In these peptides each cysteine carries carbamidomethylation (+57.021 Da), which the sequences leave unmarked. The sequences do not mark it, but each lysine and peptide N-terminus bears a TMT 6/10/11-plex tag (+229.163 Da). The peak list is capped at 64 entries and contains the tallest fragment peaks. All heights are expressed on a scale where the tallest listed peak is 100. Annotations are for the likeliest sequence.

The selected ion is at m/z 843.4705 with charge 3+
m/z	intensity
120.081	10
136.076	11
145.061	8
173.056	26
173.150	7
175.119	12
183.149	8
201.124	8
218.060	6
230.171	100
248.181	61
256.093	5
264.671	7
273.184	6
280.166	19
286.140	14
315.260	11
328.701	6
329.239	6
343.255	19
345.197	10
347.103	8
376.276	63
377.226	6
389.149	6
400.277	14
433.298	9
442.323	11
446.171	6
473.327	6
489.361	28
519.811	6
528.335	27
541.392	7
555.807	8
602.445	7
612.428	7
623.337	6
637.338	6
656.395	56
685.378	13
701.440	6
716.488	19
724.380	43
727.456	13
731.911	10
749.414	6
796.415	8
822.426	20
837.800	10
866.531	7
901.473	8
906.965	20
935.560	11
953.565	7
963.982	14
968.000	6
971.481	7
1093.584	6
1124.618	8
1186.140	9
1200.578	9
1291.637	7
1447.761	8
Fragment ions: 376.276 is y(1) +K, 489.361 is y(2) +L, 602.445 is y(3) +I, 716.488 is y(4) +N, 901.473 is y(13)++, 1093.584 is y(17)++, 343.255 is b(1) +L, 442.323 is b(2) +V, 541.392 is b(3) +V, 612.428 is b(4) +A, 727.456 is b(5) +D, 685.378 is b(10)++, 749.414 is b(11)++ +Q, 906.965 is b(14)++ +EAD, 963.982 is b(15)++ +N, 866.531 is b(6)-NH3, 1124.618 is b(8)-NH3, 315.260 is a(1), 837.800 is p-NH3+++, 286.140 is internal VAD, 230.171 is cleaved tag
First choice: LVVADREEVEQEADNILK
Confidence: 99%
PTMs: only the fixed ones; Precursor error: -0.1 ppm; Explained intensity: 42%; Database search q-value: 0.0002; Source protein: Diphthine methyl ester synthase (DPH5, Q9H2P9); Protein's organism: Homo sapiens; Observed mass: 2527.390 Da; Residues the ladder does not order: R6-E10, E12-D14

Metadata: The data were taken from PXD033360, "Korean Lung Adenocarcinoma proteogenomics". The biological source of the sample is Homo sapiens. Conditions of this sample: material: lung tissue; clinical group: never-smoker lung adenocarcinoma without EGFR or ALK alteration; extract: tryptic peptides, high-pH reversed-phase fraction, global proteome; fraction: 4. Proteolysis: trypsin. Precursors were fragmented using HCD; instrument: Q Exactive.